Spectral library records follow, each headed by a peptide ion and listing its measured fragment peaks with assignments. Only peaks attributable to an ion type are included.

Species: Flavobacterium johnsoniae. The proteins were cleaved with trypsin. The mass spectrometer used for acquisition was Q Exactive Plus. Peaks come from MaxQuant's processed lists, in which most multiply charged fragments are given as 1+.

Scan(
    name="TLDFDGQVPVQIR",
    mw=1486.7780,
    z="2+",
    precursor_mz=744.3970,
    mz_values=np.array([612.383, 187.144, 896.530, 1273.649, 1011.557, 711.453, 215.139, 330.165, 120.081, 235.108, 263.103, 595.355, 378.128, 175.119]),
    intensity_values=np.array([100, 47, 35, 30, 28, 21, 21, 21, 13, 8, 5, 5, 4, 4]),
    ion=["y5", "a2", "y8", "y11", "y9", "y6", "b2", "b3", "imm F", "int. DF-CO", "int. DF", "y5-NH3", "int. DFD", "y1"]
)
Confidence: 0.99

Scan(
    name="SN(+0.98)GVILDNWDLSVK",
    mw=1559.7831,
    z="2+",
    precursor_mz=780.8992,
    mz_values=np.array([1089.554, 1202.639, 331.160, 976.471, 359.155, 341.145, 260.087, 861.444, 444.244, 446.296, 333.212, 454.229, 147.112, 561.323, 272.124, 129.102, 747.400, 472.238, 130.086, 531.183, 1358.737, 201.122, 199.180, 242.077, 213.159, 203.065, 246.181, 385.207, 159.091, 185.164, 1071.544, 529.240, 227.175, 567.311, 230.077, 585.325, 416.154, 157.097, 958.458, 229.117]),
    intensity_values=np.array([100, 76, 65, 60, 33, 31, 25, 22, 18, 18, 17, 16, 14, 12, 11, 9, 9, 9, 6, 5, 5, 5, 5, 5, 4, 4, 4, 4, 4, 4, 3, 3, 3, 3, 3, 3, 3, 3, 3, 3]),
    ion=["y9", "y10", "a4", "y8", "b4", "b4-H2O", "b3", "y7", "a5", "y4", "y3", "b5-H2O", "y1", "y5", "int. N(+0.98)GV", "y1-H2O", "y6", "b5", "y1-NH3", "int. DNWD", "y12", "int. LS", "int. IL-CO", "b3-H2O", "int. VI", "b2", "y2", "int. N(+0.98)GVI", "imm W", "int. VI-CO", "y9-H2O", "int. LDNW", "int. IL", "b6-H2O", "int. DN", "b6", "int. DNW", "int. GV", "y8-H2O", "int. LD"]
)
Confidence: 0.98

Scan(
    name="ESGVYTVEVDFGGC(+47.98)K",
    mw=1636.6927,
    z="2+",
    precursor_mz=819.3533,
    mz_values=np.array([412.149, 559.218, 674.244, 274.103, 773.311, 129.102, 345.175, 136.076, 298.105, 355.163, 120.080, 884.347, 1102.466, 147.112, 1001.425, 256.094, 902.361, 130.086, 355.126, 265.118, 373.171, 656.236, 619.273, 244.130, 199.071, 189.088, 536.230, 247.107, 718.337, 217.082, 493.230, 518.229]),
    intensity_values=np.array([100, 87, 71, 39, 32, 32, 26, 24, 22, 21, 16, 16, 15, 14, 13, 11, 9, 8, 8, 8, 8, 7, 7, 6, 6, 6, 5, 5, 5, 4, 3, 3]),
    ion=["y4", "y5", "y6", "b3", "y7", "y1-H2O", "a4", "imm Y", "y2", "b4-H2O", "imm F", "y8-H2O", "y10", "y1", "y9", "b3-H2O", "y8", "y1-NH3", "y3", "int. YT", "b4", "y6-H2O", "b6-H2O", "int. SGV", "b2-H2O", "a2", "b5", "int. YT-H2O", "b7-H2O", "b2", "int. YTVE", "b5-H2O"]
)
Confidence: 0.90